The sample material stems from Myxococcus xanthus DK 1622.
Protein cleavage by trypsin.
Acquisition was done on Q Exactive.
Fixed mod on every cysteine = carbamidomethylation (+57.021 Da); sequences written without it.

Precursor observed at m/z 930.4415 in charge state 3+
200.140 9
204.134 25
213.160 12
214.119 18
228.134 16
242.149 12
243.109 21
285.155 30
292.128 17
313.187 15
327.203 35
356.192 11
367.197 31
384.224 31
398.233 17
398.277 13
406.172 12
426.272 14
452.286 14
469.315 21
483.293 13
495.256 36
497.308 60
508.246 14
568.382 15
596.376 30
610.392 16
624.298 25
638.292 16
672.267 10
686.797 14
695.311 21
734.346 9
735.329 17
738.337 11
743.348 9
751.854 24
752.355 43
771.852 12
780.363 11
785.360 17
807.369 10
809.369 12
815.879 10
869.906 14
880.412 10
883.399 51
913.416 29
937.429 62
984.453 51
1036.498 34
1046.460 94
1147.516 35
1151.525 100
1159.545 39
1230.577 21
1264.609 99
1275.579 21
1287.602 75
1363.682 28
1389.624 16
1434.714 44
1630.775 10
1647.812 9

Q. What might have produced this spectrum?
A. YNQEHLQAYQNLGAIYMQEGAYGK (confidence 0.99)

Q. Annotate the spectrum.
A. NL-CO internal at 200.140, y2 at 204.134, NL internal at 228.134, LQ internal at 242.149, NQ internal at 243.109, NLG internal at 285.155, YQ internal at 292.128, LQA internal at 313.187, QNL internal at 356.192, y3 at 367.197, b3 at 406.172, y5 at 495.256, y6 at 624.298, b10^2 at 638.292, b5 at 672.267, b11-NH3^2 at 686.797, b11^2 at 695.311, y7-H2O at 734.346, y7-NH3 at 735.329, b12-NH3^2 at 743.348, b12^2 at 751.854, y7 at 752.355, b13-NH3^2 at 771.852, b13^2 at 780.363, b6 at 785.360, b14-NH3^2 at 807.369, b14^2 at 815.879, y8 at 883.399, b7 at 913.416, b8 at 984.453, y9 at 1046.460, b9 at 1147.516, y10 at 1159.545, y11 at 1230.577, b10 at 1275.579, y12 at 1287.602, b11 at 1389.624

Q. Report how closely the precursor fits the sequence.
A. The theoretical value, m/z 930.4378, yields a relative error of +4.0 ppm.